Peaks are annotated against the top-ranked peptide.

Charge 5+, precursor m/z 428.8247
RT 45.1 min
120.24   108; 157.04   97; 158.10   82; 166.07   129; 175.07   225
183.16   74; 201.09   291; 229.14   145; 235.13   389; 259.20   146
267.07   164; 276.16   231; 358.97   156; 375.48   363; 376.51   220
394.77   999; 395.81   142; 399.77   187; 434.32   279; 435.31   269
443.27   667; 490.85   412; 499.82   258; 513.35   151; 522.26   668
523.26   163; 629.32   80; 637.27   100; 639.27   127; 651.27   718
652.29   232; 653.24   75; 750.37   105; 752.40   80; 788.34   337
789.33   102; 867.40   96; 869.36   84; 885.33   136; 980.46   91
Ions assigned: 175.07 is y1, 276.16 is y2, 522.26 is y4, 651.27 is y5, 788.34 is y6, 394.77 is y6²⁺, 885.33 is y7, 443.27 is y7²⁺, 229.14 is b2, 750.37 is b6, 499.82 is b8²⁺, 157.04 is y1-H2O, 259.20 is y2-NH3, 867.40 is y7-H2O, 513.35 is y9-H2O²⁺, 980.46 is b8-H2O, 201.09 is a2, 523.26 is y4 M+1, 652.29 is y5 M+1, 789.33 is y6 M+1
Match: LDLHRDFTVASPHEFVTR, 99%
Chemical formula: C96H146N28O28
Cleavages seen: 9 of 17
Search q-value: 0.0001
Source protein: acetyl-CoA carboxylase (LOC108715603, A0A1L8HZX3)
Organism: Xenopus laevis
Residues the ladder does not order: L1-D2, L3-D6, F7-T8, V9-S11, F15-V16

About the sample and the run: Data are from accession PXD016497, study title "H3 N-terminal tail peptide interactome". organism=Xenopus laevis. Digest: trypsin. The instrument was Orbitrap Fusion, and the fragmentation method was HCD. The fragment scans are low resolution (about ±0.5 m/z).